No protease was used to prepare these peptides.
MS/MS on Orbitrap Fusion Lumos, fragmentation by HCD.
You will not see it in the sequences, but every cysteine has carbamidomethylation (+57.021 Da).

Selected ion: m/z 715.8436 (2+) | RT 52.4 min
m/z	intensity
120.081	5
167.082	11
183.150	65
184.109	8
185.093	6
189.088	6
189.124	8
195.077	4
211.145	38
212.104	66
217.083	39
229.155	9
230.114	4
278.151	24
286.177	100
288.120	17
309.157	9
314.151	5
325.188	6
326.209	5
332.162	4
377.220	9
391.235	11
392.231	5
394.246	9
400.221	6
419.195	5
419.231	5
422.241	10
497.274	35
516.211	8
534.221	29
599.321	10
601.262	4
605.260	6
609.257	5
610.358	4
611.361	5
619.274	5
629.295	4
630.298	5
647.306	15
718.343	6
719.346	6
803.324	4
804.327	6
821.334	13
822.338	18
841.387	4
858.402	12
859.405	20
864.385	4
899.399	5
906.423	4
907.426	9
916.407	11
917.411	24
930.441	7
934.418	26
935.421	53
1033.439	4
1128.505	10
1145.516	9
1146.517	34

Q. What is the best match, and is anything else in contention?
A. TDAPSFSDIPNPIG (prob. 0.99)

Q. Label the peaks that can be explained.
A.
imm F: 120.081
a2: 189.088
y2: 189.124
b2: 217.083
y3: 286.177
b3: 288.120
PNP internal: 309.157
PSF-H2O internal: 314.151
IPN internal: 325.188
PSF internal: 332.162
y4: 400.221
PSFS internal: 419.195
IPNP internal: 422.241
y5: 497.274
PSFSD internal: 534.221
b6-H2O: 601.262
y6: 610.358
b6: 619.274
PSFSDI internal: 647.306
b8-H2O: 803.324
b8: 821.334
a9: 906.423
b9-H2O: 916.407
b9: 934.418
b11: 1145.516